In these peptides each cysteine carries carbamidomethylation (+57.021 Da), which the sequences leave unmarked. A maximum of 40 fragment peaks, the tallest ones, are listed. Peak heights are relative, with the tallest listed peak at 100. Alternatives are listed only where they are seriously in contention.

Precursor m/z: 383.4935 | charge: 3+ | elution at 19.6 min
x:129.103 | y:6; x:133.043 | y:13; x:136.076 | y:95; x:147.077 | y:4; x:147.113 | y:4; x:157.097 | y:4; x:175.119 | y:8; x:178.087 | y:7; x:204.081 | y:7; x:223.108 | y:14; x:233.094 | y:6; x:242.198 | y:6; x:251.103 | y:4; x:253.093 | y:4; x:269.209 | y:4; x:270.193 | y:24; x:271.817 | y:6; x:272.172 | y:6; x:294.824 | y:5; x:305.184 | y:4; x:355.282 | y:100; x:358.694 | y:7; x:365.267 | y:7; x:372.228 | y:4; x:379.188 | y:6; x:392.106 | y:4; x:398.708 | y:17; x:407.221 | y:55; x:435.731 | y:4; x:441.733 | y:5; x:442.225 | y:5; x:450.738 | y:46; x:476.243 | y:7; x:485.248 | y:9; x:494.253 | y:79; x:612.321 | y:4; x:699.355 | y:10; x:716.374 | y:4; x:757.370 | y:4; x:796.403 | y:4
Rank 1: CACPMSHTGK (confidence 90%)
Modified residues: only the fixed ones | Molecular formula: C44H73N15O15S3 | Calculated mass: 1147.4573 Da | Error: +1.2 ppm | Matched intensity: 8% | Bonds covered: 3 of 9 | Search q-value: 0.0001 | Neutral mass: 1147.459 Da | Residues the ladder does not order: C1-C3, P4-H7, T8-G9
Labelled peaks:
129.103  y1-H2O+
133.043  a1+
147.113  y1+
204.081  a2+
305.184  y3+
379.188  y7++
392.106  b3+
757.370  y7+

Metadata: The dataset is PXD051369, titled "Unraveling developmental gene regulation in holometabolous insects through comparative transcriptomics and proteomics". Origin (species): Bombyx mori. Recorded for this sample: material: whole animal; time: pupa, day 3 post-pupation; stage: pupa. The sample was digested using trypsin. The instrument in this experiment was Orbitrap Exploris 480; ions were fragmented by HCD.